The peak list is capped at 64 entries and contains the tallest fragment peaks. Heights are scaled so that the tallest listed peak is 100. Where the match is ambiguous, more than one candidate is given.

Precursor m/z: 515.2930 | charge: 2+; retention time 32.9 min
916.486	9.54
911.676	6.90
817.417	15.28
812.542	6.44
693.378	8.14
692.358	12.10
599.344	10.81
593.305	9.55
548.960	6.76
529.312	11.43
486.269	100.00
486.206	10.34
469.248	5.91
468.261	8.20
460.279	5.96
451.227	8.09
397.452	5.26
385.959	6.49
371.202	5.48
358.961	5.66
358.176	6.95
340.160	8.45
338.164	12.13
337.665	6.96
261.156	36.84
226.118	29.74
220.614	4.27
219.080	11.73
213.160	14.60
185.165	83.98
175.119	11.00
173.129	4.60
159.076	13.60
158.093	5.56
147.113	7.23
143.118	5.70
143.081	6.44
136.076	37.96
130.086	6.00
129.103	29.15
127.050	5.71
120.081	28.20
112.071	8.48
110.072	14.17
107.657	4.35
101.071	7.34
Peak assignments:
y1	147.113
y2	261.156
y4	486.269
y5	599.344
y7	817.417
y8	916.486
b2	213.160
y1-H2O	129.103
y1-NH3	130.086
y3-H2O	371.202
y4-NH3	469.248
a2	185.165
int(SM)	219.080
int(PQ)	226.118
int(PQN)	340.160
immonium Q	101.071
Candidate peptides:
1) IVSMLPQNK: very strong
Chemical formula: C45H80N12O13S; Precursor mass error: +2.5 ppm; Share of listed intensity explained: 57%; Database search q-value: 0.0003

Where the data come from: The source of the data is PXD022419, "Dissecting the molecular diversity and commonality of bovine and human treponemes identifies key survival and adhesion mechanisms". Protease used: trypsin. These spectra were measured on Q Exactive.